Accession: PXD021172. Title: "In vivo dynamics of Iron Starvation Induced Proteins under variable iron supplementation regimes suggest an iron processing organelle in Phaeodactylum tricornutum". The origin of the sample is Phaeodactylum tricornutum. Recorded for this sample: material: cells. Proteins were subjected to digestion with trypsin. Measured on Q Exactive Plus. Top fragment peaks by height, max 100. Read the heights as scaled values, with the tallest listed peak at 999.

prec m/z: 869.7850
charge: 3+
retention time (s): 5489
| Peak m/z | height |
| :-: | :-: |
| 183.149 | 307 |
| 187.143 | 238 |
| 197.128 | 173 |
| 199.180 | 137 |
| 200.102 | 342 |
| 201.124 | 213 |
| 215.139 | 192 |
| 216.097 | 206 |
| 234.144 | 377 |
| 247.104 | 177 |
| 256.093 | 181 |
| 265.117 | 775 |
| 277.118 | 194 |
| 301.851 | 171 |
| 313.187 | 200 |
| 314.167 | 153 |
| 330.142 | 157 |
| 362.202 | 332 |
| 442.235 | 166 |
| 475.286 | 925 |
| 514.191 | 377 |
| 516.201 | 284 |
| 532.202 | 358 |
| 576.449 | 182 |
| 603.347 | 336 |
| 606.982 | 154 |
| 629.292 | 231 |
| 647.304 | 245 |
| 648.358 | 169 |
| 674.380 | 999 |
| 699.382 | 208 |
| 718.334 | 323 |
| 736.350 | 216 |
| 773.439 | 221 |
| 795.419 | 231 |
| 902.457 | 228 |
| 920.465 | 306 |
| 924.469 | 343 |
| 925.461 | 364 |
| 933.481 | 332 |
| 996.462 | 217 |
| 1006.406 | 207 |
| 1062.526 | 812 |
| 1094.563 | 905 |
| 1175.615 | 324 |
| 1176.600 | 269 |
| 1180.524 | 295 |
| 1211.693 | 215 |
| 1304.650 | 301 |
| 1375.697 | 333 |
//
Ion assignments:
187.14 → internal TL-CO
197.13 → internal TL-H2O
200.10 → internal AQ
215.14 → internal TL
216.10 → internal QS
234.14 → y2
265.12 → a2
313.19 → internal LAQ
362.20 → y3
475.29 → y4
532.20 → internal ELEC[+57.0215]
603.35 → y5
647.30 → b6-H2O
674.38 → y6
718.33 → b7-H2O
736.35 → b7
773.44 → y7
902.46 → b9-H2O
920.47 → b9
933.48 → y8
1062.53 → y9
1175.62 → y10
1304.65 → y11
1375.70 → y12
Plausible peptides:
1. EYTGTLALALAQAELEC[+57.0215]VAQLQSK [99%]
Modified residues: carbamidomethylation on C17 | Calculated monoisotopic mass: 2606.3262 Da | Intensity explained: 58% | Bond coverage: 13 of 23 | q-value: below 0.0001